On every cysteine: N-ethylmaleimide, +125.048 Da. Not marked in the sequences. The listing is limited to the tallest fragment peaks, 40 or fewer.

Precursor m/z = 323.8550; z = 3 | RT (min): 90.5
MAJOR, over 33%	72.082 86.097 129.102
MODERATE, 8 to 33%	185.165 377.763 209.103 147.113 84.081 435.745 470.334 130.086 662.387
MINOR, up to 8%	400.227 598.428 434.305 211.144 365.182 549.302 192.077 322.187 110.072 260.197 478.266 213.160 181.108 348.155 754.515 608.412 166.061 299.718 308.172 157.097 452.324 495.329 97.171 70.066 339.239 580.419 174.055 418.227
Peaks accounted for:
y1 +K: 147.113
y2 +W(diox): 365.182
y3 +I: 478.266
y4 +A: 549.302
y5 +L: 662.387
y6++ +H: 400.227
y7++ +A: 435.745
b3 +VAH: 308.172
y1-H2O: 129.102
y1-NH3: 130.086
y2-NH3: 348.155
int AH-CO: 181.108
int AH: 209.103
int AHL: 322.187
immonium V: 72.082
immonium K-NH3: 84.081
immonium L/I: 86.097
immonium H: 110.072
Assignment: VAHLAIW(diox)K (fairly confident)
Chemical formula: C46H72N12O11
Precursor mass error: -1.2 ppm
Bond coverage: 7 of 7
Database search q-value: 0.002
Measured neutral mass: 968.543 Da
Stretches of unproven order: none

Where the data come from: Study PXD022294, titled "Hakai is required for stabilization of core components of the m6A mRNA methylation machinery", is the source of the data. Species: Drosophila melanogaster. The sample: strain: S2R+; material: cells; genotype: control knockdown (lacZ dsRNA). Enzyme used for proteolysis: trypsin. Recorded with HCD fragmentation (instrument: Q Exactive Plus).